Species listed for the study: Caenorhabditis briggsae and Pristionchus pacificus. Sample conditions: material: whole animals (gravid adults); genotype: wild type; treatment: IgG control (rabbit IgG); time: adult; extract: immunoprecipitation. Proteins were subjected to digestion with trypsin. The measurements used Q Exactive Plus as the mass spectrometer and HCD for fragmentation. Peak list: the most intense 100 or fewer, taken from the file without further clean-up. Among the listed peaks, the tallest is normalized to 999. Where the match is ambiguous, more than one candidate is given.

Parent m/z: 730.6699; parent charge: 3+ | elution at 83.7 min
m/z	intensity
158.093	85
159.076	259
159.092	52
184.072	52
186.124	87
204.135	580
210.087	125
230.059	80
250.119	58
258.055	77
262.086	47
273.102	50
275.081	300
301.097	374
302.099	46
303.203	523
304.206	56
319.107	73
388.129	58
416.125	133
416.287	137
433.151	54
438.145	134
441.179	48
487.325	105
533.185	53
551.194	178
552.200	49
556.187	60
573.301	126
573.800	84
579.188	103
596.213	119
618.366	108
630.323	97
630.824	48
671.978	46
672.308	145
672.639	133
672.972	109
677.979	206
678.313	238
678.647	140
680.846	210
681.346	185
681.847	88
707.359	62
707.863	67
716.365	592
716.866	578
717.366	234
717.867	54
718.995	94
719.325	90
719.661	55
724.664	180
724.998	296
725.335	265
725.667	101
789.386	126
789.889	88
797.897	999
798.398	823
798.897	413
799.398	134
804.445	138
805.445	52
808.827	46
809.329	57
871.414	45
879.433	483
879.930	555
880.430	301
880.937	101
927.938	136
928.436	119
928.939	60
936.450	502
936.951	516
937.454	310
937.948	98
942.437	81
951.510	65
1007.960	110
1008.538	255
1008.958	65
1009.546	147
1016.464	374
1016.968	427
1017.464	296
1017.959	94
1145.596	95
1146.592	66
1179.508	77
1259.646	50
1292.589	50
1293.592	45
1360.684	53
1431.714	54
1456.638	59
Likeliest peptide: GTC[Carbamidomethyl]NYYATNHGFWMAIVGK (0.99)
Molecular formula: C99H140N26O27S2
Theoretical neutral mass: 2188.9823 Da
Precursor mass error: +2.6 ppm
Backbone bonds with an ion: 16 of 18
From protein: Emb-9 (WBGene00092082, A0A2A6BQ56)
Observed mass: 2188.988 Da
Residues the ladder does not order: G1-T2, G18-K19
Identified fragments: b2 (159.08) | immonium W (159.09) | y2-H2O (186.12) | y2 (204.14) | internal-TC[Carbamidomethyl] (262.09) | internal-C[Carbamidomethyl]N (275.08) | b3-H2O (301.10) | b3-H2O+i (302.10) | y3 (303.20) | y3+i (304.21) | b3 (319.11) | b4-NH3 (416.13) | y4 (416.29) | b4 (433.15) | internal-C[Carbamidomethyl]NY (438.15) | internal-NYY (441.18) | y5 (487.33) | y10(2+) (573.30) | y10(2+)+i (573.80) | b5-NH3 (579.19) | b5 (596.21) | y6 (618.37) | y11(2+) (630.32) | y11(2+)+i (630.82) | y17(3+) (677.98) | y17(3+)+i (678.31) | y17(3+)+2i (678.65) | y12(2+) (680.85) | y12(2+)+i (681.35) | y12(2+)+2i (681.85) | y13-H2O(2+) (707.36) | y13-H2O(2+)+i (707.86) | y13(2+) (716.37) | y13(2+)+i (716.87) | y13(2+)+2i (717.37) | y13(2+)+3i (717.87) | p-H2O(3+) (724.66) | p-NH3(3+) (725.00) | p-NH3(3+)+i (725.34) | p-NH3(3+)+2i (725.67) | y14-NH3(2+) (789.39) | y14-NH3(2+)+i (789.89) | y14(2+) (797.90) | y14(2+)+i (798.40) | y14(2+)+2i (798.90) | y14(2+)+3i (799.40) | y7 (804.45) | y7+i (805.45) | y15(2+) (879.43) | y15(2+)+i (879.93) | y15(2+)+2i (880.43) | y15(2+)+3i (880.94) | y16-NH3(2+) (927.94) | y16-NH3(2+)+i (928.44) | y16-NH3(2+)+2i (928.94) | y16(2+) (936.45) | y16(2+)+i (936.95) | y16(2+)+2i (937.45) | y16(2+)+3i (937.95) | y8 (951.51) | y17-NH3(2+) (1007.96) | y9 (1008.54) | y9+i (1009.55) | y17(2+) (1016.46) | y17(2+)+i (1016.97) | y17(2+)+2i (1017.46) | y17(2+)+3i (1017.96) | y10 (1145.60) | y10+i (1146.59) | y11 (1259.65) | y12 (1360.68) | y13 (1431.71)